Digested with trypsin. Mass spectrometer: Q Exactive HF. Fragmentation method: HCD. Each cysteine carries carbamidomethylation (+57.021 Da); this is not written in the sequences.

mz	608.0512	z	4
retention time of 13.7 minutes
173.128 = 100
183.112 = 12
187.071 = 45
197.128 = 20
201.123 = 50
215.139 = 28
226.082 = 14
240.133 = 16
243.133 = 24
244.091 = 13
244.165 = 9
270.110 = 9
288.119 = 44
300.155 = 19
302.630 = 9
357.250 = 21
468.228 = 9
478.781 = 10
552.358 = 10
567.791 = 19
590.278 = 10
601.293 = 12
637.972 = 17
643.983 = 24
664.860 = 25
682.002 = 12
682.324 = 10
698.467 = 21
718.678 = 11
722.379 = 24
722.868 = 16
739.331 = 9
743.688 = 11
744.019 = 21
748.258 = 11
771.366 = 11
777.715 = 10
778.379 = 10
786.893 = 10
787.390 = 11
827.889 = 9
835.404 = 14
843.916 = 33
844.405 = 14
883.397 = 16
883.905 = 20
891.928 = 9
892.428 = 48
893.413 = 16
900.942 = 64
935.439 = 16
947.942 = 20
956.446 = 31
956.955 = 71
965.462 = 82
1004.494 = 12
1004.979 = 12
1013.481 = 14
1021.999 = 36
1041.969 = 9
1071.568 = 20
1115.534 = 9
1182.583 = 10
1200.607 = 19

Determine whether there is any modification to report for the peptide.
None.

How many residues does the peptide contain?
Peptide length = 21 residues.

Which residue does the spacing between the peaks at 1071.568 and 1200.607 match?
The residue mass of glutamate (E) is 129.043, which matches the gap of 129.039.

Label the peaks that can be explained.
357.250 [y(3) +PIK] | 698.467 [y(6) +GRK] | 478.781 [y(8)(2+) +EE] | 1071.568 [y(9) +D] | 1200.607 [y(10) +E] | 664.860 [y(11)(2+) +K] | 722.379 [y(12)(2+) +D] | 786.893 [y(13)(2+) +E] | 843.916 [y(14)(2+) +N] | 900.942 [y(15)(2+) +N] | 965.462 [y(16)(2+) +E] | 643.983 [y(16)(3+)] | 1021.999 [y(17)(2+) +I] | 743.688 [y(19)(3+) +GE] | 201.123 [b(2) +VT] | 778.379 [y(13)-NH3(2+)] | 835.404 [y(14)-NH3(2+)] | 891.928 [y(15)-H2O(2+)] | 892.428 [y(15)-NH3(2+)] | 956.446 [y(16)-H2O(2+)] | 956.955 [y(16)-NH3(2+)] | 1013.481 [y(17)-NH3(2+)] | 183.112 [b(2)-H2O] | 240.133 [b(3)-H2O] | 173.128 [a(2)] | 187.071 [internal GE] | 215.139 [internal EI-CO] | 226.082 [internal EN-H2O] | 243.133 [internal EI] | 244.091 [internal EN] | 270.110 [internal TGE-H2O] | 288.119 [internal TGE] | 300.155 [internal GEI] | 744.019 [y(19)(3+)+i] | 787.390 [y(13)(2+)+i]

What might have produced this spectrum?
{"VTGEIENNEDKEDEEGRKPIK": "99%"}

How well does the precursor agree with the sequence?
Using the theoretical m/z of 608.0502, one obtains an error of +1.6 ppm.

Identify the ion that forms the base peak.
m/z: 173.128 | Ion: a(2) | Description: the first 2 residues (VT), charge 1+, minus CO

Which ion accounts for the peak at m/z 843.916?
m/z 843.916: y(14)(2+), the last 14 residues (NEDKEDEEGRKPIK), charge 2+.